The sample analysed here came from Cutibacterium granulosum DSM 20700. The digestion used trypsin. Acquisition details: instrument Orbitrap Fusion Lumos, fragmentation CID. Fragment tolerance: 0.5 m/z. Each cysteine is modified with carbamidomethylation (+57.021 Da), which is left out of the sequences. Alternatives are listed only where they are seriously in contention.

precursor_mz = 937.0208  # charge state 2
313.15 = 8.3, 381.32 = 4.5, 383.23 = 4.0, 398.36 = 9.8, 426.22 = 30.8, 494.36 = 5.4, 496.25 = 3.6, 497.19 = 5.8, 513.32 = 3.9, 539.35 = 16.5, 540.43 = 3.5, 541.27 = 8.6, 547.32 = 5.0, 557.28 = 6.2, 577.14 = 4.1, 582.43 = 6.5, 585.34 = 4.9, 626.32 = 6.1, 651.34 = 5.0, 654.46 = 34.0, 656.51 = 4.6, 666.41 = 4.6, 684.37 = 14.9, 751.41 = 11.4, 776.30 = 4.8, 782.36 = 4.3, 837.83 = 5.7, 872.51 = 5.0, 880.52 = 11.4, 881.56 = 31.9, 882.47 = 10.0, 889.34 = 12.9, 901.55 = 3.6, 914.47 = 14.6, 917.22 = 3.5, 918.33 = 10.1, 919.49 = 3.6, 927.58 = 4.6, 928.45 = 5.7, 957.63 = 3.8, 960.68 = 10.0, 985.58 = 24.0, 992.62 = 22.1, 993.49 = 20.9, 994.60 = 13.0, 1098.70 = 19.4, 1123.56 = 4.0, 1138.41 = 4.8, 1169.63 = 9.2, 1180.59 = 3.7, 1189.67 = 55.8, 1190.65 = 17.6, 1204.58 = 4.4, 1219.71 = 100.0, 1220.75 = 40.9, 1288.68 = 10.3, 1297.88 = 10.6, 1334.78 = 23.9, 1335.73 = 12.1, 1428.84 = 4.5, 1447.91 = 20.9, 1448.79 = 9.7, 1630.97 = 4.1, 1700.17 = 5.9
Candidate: GAALIIDPQLPSSLQGHR
Est. probability: 99%
Modified residues: none | Elemental formula: C82H137N25O25 | Calculated monoisotopic mass: 1872.0217 Da | Mass error: +2.8 ppm | Intensity explained: 50% | Cleavages seen: 8 of 17 | Neutral mass: 1872.027 Da | Residues whose order the peaks leave open: G1-A3, Q9-L10, P11-L14, Q15-R18
Explained peaks:
313.15 = 8.3 b4, 381.32 = 4.5 ?, 383.23 = 4.0 ?, 398.36 = 9.8 a5, 426.22 = 30.8 b5, 494.36 = 5.4 ?, 496.25 = 3.6 ?, 497.19 = 5.8 y4, 513.32 = 3.9 ?, 539.35 = 16.5 b6, 540.43 = 3.5 b6 13C, 541.27 = 8.6 ?, 547.32 = 5.0 ?, 557.28 = 6.2 ?, 577.14 = 4.1 ?, 582.43 = 6.5 ?, 585.34 = 4.9 ?, 626.32 = 6.1 a7, 651.34 = 5.0 ?, 654.46 = 34.0 b7, 656.51 = 4.6 ?, 666.41 = 4.6 ?, 684.37 = 14.9 ?, 751.41 = 11.4 b8, 776.30 = 4.8 ?, 782.36 = 4.3 ?, 837.83 = 5.7 y15²⁺, 872.51 = 5.0 ?, 880.52 = 11.4 ?, 881.56 = 31.9 y8, 882.47 = 10.0 y8 13C, 889.34 = 12.9 ?, 901.55 = 3.6 ?, 914.47 = 14.6 ?, 917.22 = 3.5 ?, 918.33 = 10.1 ?, 919.49 = 3.6 ?, 927.58 = 4.6 ?, 928.45 = 5.7 ?, 957.63 = 3.8 ?, 960.68 = 10.0 ?, 985.58 = 24.0 ?, 992.62 = 22.1 b10, 993.49 = 20.9 ?, 994.60 = 13.0 ?, 1098.70 = 19.4 ?, 1123.56 = 4.0 ?, 1138.41 = 4.8 ?, 1169.63 = 9.2 ?, 1180.59 = 3.7 ?, 1189.67 = 55.8 ?, 1190.65 = 17.6 ?, 1204.58 = 4.4 ?, 1219.71 = 100.0 y11, 1220.75 = 40.9 y11 13C, 1288.68 = 10.3 ?, 1297.88 = 10.6 ?, 1334.78 = 23.9 y12, 1335.73 = 12.1 y12 13C, 1428.84 = 4.5 ?, 1447.91 = 20.9 y13, 1448.79 = 9.7 y13 13C, 1630.97 = 4.1 ?, 1700.17 = 5.9 ?